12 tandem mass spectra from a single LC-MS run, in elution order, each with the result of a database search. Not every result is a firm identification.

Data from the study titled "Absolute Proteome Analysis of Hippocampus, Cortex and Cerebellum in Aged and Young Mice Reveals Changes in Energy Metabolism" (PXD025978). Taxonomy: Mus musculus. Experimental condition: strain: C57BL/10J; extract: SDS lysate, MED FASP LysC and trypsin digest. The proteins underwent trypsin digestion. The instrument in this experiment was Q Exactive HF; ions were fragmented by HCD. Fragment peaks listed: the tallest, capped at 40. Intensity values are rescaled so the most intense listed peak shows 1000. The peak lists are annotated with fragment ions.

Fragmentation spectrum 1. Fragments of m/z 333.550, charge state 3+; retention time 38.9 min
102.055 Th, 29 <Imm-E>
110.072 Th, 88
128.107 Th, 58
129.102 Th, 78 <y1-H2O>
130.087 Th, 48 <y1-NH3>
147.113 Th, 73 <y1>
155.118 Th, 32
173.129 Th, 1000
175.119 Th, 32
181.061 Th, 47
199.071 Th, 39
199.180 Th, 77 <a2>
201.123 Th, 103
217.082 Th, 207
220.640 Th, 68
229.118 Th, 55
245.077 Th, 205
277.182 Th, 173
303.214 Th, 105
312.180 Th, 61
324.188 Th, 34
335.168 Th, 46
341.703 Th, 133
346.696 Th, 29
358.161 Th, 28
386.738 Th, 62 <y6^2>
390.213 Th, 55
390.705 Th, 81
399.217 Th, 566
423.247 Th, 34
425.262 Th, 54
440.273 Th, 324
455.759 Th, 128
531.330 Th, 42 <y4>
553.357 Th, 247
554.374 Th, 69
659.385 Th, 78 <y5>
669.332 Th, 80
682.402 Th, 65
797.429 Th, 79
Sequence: LILQERVK - fairly high
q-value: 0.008
Measured neutral mass: 997.628 Da

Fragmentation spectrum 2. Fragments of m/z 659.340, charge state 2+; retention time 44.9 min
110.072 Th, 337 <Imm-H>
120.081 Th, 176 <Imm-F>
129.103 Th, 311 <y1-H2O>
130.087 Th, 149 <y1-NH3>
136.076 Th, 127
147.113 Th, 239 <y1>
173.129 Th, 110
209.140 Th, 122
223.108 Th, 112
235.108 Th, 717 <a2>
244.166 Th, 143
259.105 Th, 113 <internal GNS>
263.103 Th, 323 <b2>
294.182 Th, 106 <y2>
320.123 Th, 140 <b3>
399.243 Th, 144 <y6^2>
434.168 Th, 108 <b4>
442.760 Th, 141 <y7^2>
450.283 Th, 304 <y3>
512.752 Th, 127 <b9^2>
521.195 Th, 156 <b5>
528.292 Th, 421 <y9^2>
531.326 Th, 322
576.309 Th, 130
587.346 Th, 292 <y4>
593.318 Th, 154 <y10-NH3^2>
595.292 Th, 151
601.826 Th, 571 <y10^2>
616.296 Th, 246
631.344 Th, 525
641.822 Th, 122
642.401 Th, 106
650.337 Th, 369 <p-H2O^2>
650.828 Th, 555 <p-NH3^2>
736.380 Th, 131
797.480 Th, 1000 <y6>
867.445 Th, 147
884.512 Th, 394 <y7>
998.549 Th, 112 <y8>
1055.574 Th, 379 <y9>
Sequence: DFGNSPLHRFK - high
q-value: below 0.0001
Source protein: Polypyrimidine tract-binding protein 2 (Ptbp2, Q91Z31)
Measured neutral mass: 1316.665 Da

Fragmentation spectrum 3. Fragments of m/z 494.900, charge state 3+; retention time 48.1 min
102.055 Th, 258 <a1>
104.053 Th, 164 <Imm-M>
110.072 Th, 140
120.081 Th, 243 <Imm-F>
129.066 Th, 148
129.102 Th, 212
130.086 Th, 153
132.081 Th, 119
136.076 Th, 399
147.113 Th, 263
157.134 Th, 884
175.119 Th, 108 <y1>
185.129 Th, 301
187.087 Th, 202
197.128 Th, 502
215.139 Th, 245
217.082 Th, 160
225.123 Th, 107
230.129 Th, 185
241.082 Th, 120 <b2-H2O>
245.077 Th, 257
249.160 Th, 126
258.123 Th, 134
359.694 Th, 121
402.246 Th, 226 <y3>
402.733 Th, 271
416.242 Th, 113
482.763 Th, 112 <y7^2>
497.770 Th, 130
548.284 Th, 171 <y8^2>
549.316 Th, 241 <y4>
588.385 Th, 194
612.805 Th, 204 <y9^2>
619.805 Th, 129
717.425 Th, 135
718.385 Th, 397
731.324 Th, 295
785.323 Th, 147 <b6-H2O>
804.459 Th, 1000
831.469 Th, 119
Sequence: EEEMRQMFVQR - high
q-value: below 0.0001
Source protein: Septin-6 (Septin6, Q9R1T4)
Measured neutral mass: 1481.678 Da

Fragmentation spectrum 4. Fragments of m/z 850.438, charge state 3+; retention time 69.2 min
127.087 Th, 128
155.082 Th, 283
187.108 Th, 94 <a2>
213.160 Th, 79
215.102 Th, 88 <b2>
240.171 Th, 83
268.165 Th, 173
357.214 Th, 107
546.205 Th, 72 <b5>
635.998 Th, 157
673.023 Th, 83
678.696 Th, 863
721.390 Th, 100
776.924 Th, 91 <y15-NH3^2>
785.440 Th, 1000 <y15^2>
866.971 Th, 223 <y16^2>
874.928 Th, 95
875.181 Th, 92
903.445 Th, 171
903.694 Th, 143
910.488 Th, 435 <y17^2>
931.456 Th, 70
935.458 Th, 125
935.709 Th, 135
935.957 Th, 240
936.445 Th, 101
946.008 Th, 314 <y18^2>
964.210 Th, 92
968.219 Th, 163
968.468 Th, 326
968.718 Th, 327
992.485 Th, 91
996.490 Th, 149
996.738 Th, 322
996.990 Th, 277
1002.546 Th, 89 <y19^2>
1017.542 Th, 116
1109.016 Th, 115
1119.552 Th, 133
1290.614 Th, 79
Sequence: DVESDLASYPPPTVSSSLTSRGRK - fairly high
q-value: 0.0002
Source protein: Protein bassoon (Bsn, O88737)
Measured neutral mass: 2548.292 Da

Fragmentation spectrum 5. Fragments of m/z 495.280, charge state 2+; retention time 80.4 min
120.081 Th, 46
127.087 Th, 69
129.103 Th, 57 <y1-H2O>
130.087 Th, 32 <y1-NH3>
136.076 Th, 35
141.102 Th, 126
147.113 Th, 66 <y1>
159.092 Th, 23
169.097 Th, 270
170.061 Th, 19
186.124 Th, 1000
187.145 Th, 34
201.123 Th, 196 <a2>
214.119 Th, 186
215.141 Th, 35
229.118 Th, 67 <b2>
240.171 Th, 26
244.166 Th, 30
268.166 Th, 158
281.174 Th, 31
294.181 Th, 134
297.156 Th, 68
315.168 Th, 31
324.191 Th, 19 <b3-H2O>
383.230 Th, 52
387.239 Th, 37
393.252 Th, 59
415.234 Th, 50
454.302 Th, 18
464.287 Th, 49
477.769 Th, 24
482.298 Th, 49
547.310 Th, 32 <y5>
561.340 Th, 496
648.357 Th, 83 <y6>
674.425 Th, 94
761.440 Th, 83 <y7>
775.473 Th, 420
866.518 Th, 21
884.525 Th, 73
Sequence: DLLTSLAEK - fairly high
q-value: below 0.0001
Source protein: Regulator of G-protein signaling 20 (Rgs20, Q9QZB1)
Measured neutral mass: 988.545 Da
Another precursor seems to contribute: NVTLPAVFK [z=2] - b2 214.119, y2 294.181, b3 315.168, y3 393.252, y4 464.287, y5 561.340, y6 674.425, y7 775.473

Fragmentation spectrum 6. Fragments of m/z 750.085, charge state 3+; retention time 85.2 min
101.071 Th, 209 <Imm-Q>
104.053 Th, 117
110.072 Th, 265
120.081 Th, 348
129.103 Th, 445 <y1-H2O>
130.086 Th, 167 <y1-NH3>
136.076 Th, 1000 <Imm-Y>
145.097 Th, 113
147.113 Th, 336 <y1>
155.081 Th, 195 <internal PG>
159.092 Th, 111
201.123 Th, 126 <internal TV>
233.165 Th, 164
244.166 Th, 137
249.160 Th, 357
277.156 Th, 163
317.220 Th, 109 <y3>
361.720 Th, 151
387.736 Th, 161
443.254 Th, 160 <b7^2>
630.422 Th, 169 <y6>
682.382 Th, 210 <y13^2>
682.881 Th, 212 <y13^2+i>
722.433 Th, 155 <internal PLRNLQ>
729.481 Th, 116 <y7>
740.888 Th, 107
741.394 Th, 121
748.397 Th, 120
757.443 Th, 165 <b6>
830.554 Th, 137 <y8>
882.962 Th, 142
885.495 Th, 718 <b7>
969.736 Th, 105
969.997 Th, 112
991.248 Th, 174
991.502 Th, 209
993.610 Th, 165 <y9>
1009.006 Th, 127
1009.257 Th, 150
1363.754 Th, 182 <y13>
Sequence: YPLRNLQPGSEYTVTLVAVK - fairly high
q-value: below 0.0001
Source protein: Fibronectin (Fn1, P11276)
Measured neutral mass: 2247.233 Da

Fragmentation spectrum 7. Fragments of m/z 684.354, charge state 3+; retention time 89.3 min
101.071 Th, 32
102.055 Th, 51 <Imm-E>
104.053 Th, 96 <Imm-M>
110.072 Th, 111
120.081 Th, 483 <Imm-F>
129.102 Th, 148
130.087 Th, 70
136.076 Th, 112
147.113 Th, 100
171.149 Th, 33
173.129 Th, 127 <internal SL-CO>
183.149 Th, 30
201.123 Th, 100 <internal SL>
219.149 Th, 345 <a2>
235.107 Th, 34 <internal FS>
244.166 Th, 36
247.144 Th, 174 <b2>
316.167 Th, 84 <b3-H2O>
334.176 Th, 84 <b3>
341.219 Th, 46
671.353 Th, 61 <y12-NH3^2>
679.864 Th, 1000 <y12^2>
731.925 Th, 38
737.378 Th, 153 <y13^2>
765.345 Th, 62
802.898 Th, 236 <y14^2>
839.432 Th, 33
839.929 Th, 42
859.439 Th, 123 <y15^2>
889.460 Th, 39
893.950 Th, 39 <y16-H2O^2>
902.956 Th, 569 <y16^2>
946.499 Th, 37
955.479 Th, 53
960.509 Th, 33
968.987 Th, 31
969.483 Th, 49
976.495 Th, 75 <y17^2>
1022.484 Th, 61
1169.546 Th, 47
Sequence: VFSLMDPNSPERVAFVSR - fairly high
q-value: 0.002
Source protein: Golgi to ER traffic protein 4 homolog (Get4, Q9D1H7)
Measured neutral mass: 2050.040 Da

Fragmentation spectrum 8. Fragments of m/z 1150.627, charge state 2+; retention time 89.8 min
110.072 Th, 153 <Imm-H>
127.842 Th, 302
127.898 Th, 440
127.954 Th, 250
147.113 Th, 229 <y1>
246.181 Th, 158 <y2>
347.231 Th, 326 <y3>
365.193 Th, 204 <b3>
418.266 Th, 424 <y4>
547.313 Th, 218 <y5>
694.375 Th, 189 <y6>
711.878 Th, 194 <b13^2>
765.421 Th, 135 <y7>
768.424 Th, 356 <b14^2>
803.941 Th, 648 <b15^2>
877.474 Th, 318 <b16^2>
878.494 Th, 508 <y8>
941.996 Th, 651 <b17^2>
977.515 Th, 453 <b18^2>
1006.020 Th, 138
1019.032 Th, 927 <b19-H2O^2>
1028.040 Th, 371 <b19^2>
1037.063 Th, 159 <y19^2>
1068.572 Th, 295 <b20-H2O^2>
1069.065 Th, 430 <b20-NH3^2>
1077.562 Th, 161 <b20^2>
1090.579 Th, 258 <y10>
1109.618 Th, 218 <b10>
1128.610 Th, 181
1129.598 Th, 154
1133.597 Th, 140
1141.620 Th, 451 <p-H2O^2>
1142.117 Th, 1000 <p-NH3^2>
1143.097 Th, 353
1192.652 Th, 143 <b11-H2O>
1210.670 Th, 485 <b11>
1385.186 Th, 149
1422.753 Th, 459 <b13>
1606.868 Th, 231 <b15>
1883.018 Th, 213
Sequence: NIHGIRTGLFTPDLAFEATVK - high
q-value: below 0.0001
Measured neutral mass: 2299.239 Da

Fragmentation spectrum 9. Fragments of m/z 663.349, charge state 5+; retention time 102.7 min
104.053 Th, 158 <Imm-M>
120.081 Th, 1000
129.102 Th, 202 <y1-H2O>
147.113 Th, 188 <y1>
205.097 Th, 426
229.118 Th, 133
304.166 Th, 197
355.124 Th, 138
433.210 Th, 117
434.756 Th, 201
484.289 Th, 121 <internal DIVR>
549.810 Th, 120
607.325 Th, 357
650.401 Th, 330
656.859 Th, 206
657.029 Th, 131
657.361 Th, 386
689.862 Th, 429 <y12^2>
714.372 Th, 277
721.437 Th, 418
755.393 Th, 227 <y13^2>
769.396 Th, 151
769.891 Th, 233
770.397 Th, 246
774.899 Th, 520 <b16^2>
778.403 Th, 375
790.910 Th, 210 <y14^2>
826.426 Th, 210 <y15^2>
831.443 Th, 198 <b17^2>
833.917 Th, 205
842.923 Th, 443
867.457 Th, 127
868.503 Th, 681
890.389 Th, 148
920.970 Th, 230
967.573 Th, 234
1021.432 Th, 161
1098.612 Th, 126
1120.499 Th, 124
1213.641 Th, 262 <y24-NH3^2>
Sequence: NASNDIVRHGGSLGLGLAAMGTARQDVYDLLK - low
Measured neutral mass: 3311.709 Da
Another precursor seems to contribute: FGVEQDVDMVFASFIRK [z=3] - b2 205.097, b3 304.166, b4 433.210, y5 650.401, y6 721.437, y7 868.503, b8 890.389, y8 967.573, b9 1021.432, y9 1098.612, b10 1120.499

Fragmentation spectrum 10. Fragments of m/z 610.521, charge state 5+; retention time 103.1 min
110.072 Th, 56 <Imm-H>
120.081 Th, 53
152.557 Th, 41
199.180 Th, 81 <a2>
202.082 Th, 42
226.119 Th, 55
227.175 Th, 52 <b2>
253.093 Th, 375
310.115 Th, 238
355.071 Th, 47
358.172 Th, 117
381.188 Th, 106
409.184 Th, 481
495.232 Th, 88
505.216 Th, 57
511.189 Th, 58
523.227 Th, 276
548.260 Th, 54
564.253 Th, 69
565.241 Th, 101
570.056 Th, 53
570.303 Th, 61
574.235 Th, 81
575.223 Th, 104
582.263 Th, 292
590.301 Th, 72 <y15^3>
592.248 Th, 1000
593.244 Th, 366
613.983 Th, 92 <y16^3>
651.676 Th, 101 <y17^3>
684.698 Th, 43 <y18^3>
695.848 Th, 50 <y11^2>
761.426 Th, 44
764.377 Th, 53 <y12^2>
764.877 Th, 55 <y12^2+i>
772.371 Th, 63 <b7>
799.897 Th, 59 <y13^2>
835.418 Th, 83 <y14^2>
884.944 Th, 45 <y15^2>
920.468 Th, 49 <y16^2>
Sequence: LLEVSDDPQVLAVAAHDVGEYVRHYPR - fairly high
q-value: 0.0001
Source protein: V-type proton ATPase subunit H (Atp6v1h, Q8BVE3)
Measured neutral mass: 3047.569 Da

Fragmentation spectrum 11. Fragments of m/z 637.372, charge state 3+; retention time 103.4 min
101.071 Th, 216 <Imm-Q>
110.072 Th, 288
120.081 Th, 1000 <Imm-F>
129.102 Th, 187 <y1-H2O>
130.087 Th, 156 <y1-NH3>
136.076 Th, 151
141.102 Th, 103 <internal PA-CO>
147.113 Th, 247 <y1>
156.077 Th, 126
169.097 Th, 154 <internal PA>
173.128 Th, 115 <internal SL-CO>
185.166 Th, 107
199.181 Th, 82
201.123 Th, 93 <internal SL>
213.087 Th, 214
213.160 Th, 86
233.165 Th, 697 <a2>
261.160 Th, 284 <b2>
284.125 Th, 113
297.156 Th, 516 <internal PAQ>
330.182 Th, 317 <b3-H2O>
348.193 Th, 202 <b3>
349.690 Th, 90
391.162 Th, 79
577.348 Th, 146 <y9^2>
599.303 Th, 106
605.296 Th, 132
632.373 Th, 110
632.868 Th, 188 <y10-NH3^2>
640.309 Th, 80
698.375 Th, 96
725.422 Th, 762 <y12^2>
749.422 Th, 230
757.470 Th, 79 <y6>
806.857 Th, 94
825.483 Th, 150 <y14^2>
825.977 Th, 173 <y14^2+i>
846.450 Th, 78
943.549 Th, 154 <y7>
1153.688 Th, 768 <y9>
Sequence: LFSLPAQPLWNNRLLK - fairly high
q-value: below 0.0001
Source protein: RAD21 homolog (S. pombe) (Rad21, A1L366)
Measured neutral mass: 1909.094 Da

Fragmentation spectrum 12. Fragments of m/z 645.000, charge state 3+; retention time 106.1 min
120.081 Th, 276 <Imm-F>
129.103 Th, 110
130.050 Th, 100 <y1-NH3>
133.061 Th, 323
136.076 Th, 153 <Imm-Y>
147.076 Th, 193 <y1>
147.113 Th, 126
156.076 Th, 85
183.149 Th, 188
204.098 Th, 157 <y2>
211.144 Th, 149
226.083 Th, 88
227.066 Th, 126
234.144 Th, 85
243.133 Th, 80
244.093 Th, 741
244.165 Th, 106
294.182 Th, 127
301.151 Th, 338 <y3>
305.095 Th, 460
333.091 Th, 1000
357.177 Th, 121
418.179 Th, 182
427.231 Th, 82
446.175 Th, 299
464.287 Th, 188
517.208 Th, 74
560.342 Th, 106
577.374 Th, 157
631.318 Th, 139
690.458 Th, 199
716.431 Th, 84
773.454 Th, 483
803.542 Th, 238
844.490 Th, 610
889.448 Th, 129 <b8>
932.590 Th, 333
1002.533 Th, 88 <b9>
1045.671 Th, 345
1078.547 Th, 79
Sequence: APFSELPFLPLYQEPGQ - fairly high
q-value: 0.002
Source protein: Isoform 2 of Nuclear receptor-interacting protein 2 (Nrip2, Q9JHR9-2)
Measured neutral mass: 1931.978 Da
Another precursor seems to contribute: DQLELLLGLFK [z=2] - y1 147.113, b2 244.093, y2 294.182, b3 357.177, y4 464.287, y5 577.374, y6 690.458, y7 803.542, y8 932.590, y9 1045.671